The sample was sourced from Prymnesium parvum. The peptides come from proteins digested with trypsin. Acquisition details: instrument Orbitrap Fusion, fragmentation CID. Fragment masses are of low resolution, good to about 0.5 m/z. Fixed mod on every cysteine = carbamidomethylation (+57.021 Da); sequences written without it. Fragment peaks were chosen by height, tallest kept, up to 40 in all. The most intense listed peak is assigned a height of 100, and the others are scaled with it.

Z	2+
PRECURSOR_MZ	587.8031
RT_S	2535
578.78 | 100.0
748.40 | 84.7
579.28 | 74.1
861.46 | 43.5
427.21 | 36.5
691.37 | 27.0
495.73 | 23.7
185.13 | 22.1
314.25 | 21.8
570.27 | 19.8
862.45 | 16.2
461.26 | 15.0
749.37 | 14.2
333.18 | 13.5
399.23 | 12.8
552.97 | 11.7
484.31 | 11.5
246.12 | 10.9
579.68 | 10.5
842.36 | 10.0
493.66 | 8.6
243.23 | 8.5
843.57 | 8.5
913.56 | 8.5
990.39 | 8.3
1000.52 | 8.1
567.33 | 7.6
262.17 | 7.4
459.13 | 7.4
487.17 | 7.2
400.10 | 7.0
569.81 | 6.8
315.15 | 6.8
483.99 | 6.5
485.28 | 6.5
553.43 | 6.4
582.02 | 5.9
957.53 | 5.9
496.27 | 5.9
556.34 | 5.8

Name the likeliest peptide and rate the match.
* ALELGTEQSAR: 0.99

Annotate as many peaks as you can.
  185.13 b2
  246.12 y2
  314.25 b3
  333.18 y3
  399.23 a4
  427.21 b4
  461.26 y4
  484.31 b5
  495.73 y9++
  567.33 b6-H2O
  578.78 parent-H2O++
  691.37 y6
  748.40 y7
  749.37 y7 iso1
  842.36 b8
  861.46 y8
  862.45 y8 iso1
  990.39 y9
  1000.52 b10

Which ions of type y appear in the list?
y2, y3, y4, y6, y7, y8 and y9.

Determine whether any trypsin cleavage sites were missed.
No site was missed.